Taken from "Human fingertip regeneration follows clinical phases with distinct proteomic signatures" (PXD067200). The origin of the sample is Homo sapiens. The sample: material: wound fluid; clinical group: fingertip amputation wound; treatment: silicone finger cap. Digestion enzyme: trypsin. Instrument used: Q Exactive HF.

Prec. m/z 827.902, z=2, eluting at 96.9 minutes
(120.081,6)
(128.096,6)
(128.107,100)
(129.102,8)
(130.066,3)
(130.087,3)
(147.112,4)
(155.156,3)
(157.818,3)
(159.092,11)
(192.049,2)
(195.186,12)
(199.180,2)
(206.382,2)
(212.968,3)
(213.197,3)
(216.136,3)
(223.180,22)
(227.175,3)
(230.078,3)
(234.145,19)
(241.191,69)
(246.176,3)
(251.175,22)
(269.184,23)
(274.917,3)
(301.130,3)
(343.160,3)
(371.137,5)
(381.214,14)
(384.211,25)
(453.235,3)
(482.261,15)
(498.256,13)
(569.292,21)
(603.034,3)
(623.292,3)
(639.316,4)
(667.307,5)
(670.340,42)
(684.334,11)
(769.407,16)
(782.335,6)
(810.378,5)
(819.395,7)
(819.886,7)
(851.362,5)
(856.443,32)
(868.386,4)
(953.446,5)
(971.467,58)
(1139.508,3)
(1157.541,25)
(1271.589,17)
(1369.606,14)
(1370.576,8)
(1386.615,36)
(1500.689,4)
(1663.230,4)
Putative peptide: [+42.0106]-LLDNWDSVTSTFSK, probability 0.45
Matched peaks: [(120.081, "imm(F)"), (128.107, "a1"), (129.102, "y1-H2O"), (130.087, "y1-NH3"), (147.112, "y1"), (159.092, "imm(W)"), (216.136, "y2-H2O"), (230.078, "internal DN"), (234.145, "y2"), (241.191, "a2"), (251.175, "b2-H2O"), (269.184, "b2"), (301.130, "internal NW"), (343.160, "internal LDN"), (381.214, "y3"), (384.211, "b3"), (482.261, "y4"), (498.256, "b4"), (569.292, "y5"), (667.307, "b5-NH3"), (670.340, "y6"), (684.334, "b5"), (769.407, "y7"), (782.335, "b6-NH3"), (819.395, "parent-NH3++"), (856.443, "y8"), (868.386, "b7-H2O"), (971.467, "y9"), (1157.541, "y10"), (1271.589, "y11"), (1386.615, "y12")]